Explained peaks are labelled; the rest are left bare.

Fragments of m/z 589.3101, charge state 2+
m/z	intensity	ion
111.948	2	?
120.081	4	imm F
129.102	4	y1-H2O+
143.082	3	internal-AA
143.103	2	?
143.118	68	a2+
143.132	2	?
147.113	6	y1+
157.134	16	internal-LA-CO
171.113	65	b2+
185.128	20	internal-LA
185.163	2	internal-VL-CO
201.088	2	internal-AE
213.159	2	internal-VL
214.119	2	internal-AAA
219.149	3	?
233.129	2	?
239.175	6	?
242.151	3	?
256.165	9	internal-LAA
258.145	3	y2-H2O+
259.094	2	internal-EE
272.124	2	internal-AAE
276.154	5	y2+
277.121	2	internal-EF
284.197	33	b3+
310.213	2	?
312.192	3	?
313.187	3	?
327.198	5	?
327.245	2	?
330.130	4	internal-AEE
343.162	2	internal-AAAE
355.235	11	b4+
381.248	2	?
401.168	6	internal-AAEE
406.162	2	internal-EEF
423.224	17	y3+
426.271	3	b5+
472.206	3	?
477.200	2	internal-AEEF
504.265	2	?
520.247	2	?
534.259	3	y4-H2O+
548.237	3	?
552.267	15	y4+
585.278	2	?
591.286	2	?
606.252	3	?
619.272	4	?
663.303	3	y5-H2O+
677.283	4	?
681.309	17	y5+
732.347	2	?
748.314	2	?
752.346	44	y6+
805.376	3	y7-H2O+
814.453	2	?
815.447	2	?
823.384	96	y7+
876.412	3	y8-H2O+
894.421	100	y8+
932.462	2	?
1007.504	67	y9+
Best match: AVLAAAEEFEK (99%)
Formula: C53H84N12O18 | Calculated mass: 1176.6027 Da | Precursor error: +2.5 ppm | Bond coverage: 9 of 10 | From protein: 4Fe-4S ferredoxin iron-sulfur binding domain-containing protein (Celly_1857, F0RCI3) | Precursor neutral mass: 1176.606 Da

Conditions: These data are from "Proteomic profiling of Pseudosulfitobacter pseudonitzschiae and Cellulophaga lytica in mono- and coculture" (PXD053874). Species in the dataset: Cellulophaga lytica and Pseudosulfitobacter pseudonitzschiae. Sample conditions: material: cells from agar colonies; medium: RMAR agar (1.2% agar). Digested with trypsin. Fragment spectra were generated by HCD and measured on Orbitrap Exploris 480.